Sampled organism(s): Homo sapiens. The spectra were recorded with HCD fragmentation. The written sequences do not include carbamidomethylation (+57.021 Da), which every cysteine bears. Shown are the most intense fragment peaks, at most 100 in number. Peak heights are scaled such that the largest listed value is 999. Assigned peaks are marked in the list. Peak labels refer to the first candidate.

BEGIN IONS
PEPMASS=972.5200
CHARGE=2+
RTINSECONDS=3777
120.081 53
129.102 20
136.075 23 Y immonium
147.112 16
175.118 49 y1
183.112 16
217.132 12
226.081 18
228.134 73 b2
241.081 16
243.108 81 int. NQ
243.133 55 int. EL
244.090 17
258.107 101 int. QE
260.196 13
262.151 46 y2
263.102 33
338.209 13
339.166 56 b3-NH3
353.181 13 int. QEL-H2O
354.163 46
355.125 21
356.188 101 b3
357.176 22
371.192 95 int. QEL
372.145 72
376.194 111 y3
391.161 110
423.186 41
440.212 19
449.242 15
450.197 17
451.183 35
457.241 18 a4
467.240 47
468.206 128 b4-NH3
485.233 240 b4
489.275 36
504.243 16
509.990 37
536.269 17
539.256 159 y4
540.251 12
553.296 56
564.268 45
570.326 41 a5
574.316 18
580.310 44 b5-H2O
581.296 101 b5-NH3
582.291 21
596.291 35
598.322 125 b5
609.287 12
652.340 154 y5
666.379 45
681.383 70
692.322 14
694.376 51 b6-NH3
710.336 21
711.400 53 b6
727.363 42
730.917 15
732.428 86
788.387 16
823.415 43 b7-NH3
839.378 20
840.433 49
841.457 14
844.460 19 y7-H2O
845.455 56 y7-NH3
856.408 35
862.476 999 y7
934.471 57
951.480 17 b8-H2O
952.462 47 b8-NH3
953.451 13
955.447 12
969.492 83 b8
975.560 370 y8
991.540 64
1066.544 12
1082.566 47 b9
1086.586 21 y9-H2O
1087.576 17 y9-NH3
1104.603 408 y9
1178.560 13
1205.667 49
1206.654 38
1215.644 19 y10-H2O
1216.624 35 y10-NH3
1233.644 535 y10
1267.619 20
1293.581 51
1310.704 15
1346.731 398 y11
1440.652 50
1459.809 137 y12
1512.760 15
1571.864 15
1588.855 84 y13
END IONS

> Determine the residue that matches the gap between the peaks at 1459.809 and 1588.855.
That is a gap of 129.046, so it matches glutamate (E) (residue mass 129.043).

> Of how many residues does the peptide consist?
Peptide length = 16 residues.

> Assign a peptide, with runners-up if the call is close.
1. LNQELLEELPILYNSR - 99%

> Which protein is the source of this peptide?
Bridging integrator 2 (BIN2, Q9UBW5), residues 187 to 202.

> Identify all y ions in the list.
y1, y2, y3, y4, y5, y7, y8, y9, y10, y11, y12 and y13.

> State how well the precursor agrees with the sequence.
The calculated m/z comes out at 972.5255, for an error of -5.6 ppm.

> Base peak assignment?
m/z 862.476: y7, the last 7 residues (PILYNSR), charge 1+.